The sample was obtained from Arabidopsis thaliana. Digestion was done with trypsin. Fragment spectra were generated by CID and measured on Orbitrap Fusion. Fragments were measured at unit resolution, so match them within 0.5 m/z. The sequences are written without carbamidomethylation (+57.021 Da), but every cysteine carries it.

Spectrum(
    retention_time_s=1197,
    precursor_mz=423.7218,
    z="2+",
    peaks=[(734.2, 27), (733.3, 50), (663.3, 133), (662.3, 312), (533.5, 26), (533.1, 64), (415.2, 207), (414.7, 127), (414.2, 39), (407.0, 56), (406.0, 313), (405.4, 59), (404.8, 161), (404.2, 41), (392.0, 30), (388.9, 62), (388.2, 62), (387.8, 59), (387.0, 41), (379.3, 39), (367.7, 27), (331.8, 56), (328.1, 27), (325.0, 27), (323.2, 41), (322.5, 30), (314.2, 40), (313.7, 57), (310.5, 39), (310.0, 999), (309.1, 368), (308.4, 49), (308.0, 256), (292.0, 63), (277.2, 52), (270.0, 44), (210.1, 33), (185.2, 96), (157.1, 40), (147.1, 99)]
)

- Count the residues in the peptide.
  7 residues long.

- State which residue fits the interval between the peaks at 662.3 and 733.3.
  The match is alanine (A): gap 71.0, residue mass 71.0.

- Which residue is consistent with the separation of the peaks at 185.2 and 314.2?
  Spacing 129.0 -> glutamate (E), residue mass 129.0.

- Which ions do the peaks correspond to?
  404.2,y3 +QTR
662.3,y5 +EE
733.3,y6 +A
185.2,b2 +LA
314.2,b3 +E
414.7,precursor-H2O++
663.3,y5 isotope
734.2,y6 isotope

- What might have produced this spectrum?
    LAEEQTR (0.98)

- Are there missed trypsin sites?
  No, none.

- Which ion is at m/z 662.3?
  The peak at m/z 662.3 belongs to y5, i.e. the last 5 residues (EEQTR), charge 1+.

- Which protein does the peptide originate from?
  (thale cress) hypothetical protein (AT9943_LOCUS22579, A0A7G2FHF4), residues 219 to 225 (not unique: other genes encoding it, 3).